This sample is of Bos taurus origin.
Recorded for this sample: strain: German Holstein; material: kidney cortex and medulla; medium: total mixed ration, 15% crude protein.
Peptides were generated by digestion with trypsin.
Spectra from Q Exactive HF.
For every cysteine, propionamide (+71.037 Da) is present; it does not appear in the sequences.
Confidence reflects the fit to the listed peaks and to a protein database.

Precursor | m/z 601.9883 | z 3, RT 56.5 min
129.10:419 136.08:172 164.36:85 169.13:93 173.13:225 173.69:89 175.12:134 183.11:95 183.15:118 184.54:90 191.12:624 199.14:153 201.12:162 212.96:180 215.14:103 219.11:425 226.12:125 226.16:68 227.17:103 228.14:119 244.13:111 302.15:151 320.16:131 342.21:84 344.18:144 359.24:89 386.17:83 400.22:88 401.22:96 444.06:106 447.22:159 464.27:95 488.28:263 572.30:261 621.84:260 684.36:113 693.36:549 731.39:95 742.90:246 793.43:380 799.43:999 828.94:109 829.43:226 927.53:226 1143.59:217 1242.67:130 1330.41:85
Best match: FATVE(me)VTDKPVDEALR
Estimated confidence: 0.90
Modifications: methylation on E5
Calculated monoisotopic mass: 1802.9414 Da
Precursor error: +0.9 ppm
Neutral mass: 1802.943 Da
Fragment ions: 173.13 (TV-CO internal) | 175.12 (y1) | 183.11 (TV-H2O internal) | 191.12 (a2) | 201.12 (TV internal) | 219.11 (b2) | 244.13 (DK internal) | 302.15 (b3-H2O) | 320.16 (b3) | 359.24 (y3) | 400.22 (y7++) | 401.22 (b4-H2O) | 464.27 (y8++) | 488.28 (y4) | 572.30 (y10++) | 621.84 (y11++) | 693.36 (y12++) | 742.90 (y13++) | 793.43 (y14++) | 799.43 (y7) | 828.94 (y15++) | 927.53 (y8) | 1242.67 (y11)